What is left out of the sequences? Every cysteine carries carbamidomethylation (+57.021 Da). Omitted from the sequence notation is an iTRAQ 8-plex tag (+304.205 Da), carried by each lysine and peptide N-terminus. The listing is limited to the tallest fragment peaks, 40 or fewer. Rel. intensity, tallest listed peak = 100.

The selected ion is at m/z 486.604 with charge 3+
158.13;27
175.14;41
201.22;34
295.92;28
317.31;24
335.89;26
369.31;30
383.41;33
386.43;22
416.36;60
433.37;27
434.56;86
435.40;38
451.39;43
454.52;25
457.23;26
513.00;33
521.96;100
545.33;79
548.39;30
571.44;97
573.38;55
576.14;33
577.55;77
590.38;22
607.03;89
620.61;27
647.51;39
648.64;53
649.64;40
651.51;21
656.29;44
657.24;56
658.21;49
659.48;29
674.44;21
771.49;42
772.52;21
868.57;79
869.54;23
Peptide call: ERPPEEVAAR - almost certain
Elemental formula: C55[13C]7H104N19[15N]O20
Theoretical neutral mass: 1456.7941 Da
Matched intensity: 53%
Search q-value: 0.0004
Observed mass: 1456.790 Da
Marked peaks:
* 175.14 = y1
* 317.31 = y3
* 416.36 = y4
* 545.33 = y5
* 674.44 = y6
* 771.49 = y7
* 386.43 = y7(2+)
* 868.57 = y8
* 513.00 = y9(2+)
* 590.38 = b2
* 295.92 = b2(2+)
* 457.23 = b5(2+)
* 521.96 = b6(2+)
* 571.44 = b7(2+)
* 607.03 = b8(2+)
* 158.13 = y1-NH3
* 573.38 = b2-NH3
* 659.48 = a3
* 772.52 = y7+i
* 869.54 = y8+i

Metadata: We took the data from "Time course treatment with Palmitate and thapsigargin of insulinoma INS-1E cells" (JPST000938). organism=Rattus rattus. Sample conditions: material: INS-1E insulinoma cells; strain: INS-1E. Proteins were cut into peptides with trypsin. Acquisition details: instrument LTQ Orbitrap Velos, fragmentation CID. Fragments were measured at unit resolution, so match them within 0.5 m/z.